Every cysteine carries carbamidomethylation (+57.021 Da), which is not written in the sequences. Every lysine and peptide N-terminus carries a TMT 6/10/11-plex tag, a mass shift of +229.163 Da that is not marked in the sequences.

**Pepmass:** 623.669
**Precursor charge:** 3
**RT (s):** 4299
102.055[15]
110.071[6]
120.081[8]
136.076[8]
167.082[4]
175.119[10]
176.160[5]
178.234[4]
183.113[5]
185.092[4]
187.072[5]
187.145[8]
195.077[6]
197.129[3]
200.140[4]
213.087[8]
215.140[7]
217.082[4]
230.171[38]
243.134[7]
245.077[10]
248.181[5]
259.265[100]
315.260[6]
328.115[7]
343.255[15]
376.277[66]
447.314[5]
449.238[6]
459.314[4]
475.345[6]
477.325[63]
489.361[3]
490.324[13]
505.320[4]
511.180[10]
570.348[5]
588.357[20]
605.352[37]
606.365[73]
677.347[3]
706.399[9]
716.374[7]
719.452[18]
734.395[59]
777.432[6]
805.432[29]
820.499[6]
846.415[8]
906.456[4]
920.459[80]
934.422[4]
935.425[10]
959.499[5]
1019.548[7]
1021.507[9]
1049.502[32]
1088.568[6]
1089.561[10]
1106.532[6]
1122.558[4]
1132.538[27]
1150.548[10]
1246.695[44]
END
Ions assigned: 376.277 is y(1); 477.325 is y(2); 606.365 is y(3); 719.452 is y(4); 820.499 is y(5); 343.255 is b(1); 490.324 is b(2); 605.352 is b(3); 734.395 is b(4); 805.432 is b(5); 920.459 is b(6); 1049.502 is b(7); 1150.548 is b(8); 459.314 is y(2)-H2O; 588.357 is y(3)-H2O; 1132.538 is b(8)-H2O; 315.260 is a(1); 706.399 is a(4); 777.432 is a(5); 1021.507 is a(7); 1122.558 is a(8); 187.072 is internal AD; 187.145 is internal TL-CO; 197.129 is internal TL-H2O; 215.140 is internal TL; 217.082 is internal DE-CO; 243.134 is internal LE; 245.077 is internal DE; 102.055 is imm E; 120.081 is imm F; 230.171 is tag ion
Ranking:
1. LFDEADETLETK | almost certain, 99%
PTMs: only the fixed ones; Chemical formula: C77[13C]8H135N15[15N]2O29; Matched intensity: 68%; From protein: Malonyl CoA-acyl carrier protein transacylase (fabD, P71019); Organism: Bacillus subtilis

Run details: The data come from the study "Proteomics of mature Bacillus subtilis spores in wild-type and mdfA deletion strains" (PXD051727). The sample material stems from Bacillus subtilis PY79. Conditions of this sample: strain: PY79; material: mature spores; extract: high pH reversed-phase peptide fraction; fraction: 1. The protease used was trypsin. The mass spectrometer used for acquisition was Orbitrap Fusion.